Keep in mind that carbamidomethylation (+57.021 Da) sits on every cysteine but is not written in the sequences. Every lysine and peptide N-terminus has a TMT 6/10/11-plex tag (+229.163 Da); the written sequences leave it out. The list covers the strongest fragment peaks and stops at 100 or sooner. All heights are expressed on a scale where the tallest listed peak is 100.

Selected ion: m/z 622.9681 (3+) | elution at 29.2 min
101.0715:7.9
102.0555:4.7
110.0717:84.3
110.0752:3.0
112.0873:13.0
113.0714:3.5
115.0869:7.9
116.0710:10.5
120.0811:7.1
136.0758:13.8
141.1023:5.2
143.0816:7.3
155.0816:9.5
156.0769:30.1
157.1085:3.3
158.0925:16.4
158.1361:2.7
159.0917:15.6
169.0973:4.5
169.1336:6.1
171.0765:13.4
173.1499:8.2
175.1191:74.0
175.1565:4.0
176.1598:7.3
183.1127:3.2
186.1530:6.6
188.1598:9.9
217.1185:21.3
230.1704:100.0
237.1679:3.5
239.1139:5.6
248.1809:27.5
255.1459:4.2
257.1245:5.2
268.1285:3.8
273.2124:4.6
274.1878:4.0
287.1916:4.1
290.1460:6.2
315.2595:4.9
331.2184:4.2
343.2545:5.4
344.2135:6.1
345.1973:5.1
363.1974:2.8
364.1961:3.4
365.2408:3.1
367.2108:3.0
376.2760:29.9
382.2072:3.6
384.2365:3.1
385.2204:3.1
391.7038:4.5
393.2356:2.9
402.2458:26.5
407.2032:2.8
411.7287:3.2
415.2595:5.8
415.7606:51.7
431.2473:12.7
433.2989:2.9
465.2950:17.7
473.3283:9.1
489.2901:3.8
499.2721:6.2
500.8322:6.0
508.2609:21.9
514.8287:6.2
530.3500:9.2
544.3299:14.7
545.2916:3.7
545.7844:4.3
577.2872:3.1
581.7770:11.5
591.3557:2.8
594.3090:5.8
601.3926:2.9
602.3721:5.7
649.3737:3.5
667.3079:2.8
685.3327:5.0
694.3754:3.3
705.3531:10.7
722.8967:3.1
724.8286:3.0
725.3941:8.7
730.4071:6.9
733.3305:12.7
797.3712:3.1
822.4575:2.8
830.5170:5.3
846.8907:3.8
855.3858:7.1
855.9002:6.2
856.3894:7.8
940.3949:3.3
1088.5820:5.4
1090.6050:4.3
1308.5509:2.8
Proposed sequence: NSLWHTGDTSDQVR plus a sodium ion in place of a proton (+21.982 Da), site not determined, very likely, 90%
Species: Homo sapiens
Ions assigned: 230.1704 = intact tag | 110.0717 = H immonium | 175.1191 = y1 | 402.2458 = y3 | 158.0925 = y1-NH3 | 159.0917 = W immonium | 544.3299 = b3 | 112.0873 = R-NH3 immonium | 431.2473 = b2 | 733.3305 = b11++ | 581.7770 = b8++ | 705.3531 = y6 | 101.0715 = Q immonium | 730.4071 = b4 | 344.2135 = b1 | 274.1878 = y2 | 846.8907 = b13++ | 157.1085 = y1-H2O | 384.2365 = y3-H2O | 385.2204 = y3-NH3 | 667.3079 = b10-NH3++

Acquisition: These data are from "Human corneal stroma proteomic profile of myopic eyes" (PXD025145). Species of origin: Homo sapiens. Experimental condition: run type: fraction series; material: corneal stroma tissue (surgical lenticule); clinical group: myopia; tmt channels: low myopia (3 pools) and high myopia (3 pools); fraction: fraction 5. enzyme=trypsin. Recorded with HCD fragmentation (instrument: Q Exactive).